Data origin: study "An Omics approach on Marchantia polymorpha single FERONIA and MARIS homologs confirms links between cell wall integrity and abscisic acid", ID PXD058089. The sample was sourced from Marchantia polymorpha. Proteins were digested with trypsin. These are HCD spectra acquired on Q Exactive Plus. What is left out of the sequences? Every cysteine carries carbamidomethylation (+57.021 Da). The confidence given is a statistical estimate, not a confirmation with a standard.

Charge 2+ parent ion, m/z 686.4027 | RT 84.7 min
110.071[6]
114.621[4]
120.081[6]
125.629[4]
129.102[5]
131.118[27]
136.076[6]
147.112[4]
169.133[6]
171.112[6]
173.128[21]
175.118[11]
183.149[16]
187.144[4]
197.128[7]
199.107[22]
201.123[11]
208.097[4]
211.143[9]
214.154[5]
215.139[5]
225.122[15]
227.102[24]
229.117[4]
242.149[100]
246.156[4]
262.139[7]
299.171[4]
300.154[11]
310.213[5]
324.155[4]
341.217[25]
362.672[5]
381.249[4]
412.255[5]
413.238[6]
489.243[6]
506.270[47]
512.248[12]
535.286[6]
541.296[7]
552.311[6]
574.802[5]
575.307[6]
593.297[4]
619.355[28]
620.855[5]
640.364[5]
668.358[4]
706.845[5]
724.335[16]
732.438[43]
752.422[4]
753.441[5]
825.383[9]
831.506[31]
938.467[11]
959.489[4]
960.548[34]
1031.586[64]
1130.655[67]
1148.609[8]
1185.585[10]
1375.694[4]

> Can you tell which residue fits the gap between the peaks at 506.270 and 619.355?
The two peaks differ by 113.085; this matches leucine or isoleucine (L/I), residue mass 113.084.

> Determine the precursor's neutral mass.
1370.791 Da, the result of (m/z minus 1.00728) times 2.

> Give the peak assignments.
y1 +R = 175.118, y4 +PAY = 506.270, y5 +L = 619.355, y6 +L = 732.438, y7 +V = 831.506, y8 +E = 960.548, y9 +A = 1031.586, y10 +V = 1130.655, b2 +LQ = 242.149, b3 +V = 341.217, b4 +A = 412.255, b5 +E = 541.296, b6 +V = 640.364, b7 +L = 753.441, y4-NH3 = 489.243, y11-H2O 2+ = 620.855, b2-NH3 = 225.122, a2 = 214.154, internal-VA = 171.112, internal-LP-CO = 183.149, internal-EV-CO = 201.123, internal-LP = 211.143, internal-EV = 229.117, internal-QVA = 299.171, internal-VAE = 300.154, internal-AEVL = 413.238, Y immonium = 136.076

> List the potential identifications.
1. LQVAEVLLPAYR | 0.99

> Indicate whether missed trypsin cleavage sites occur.
There are none.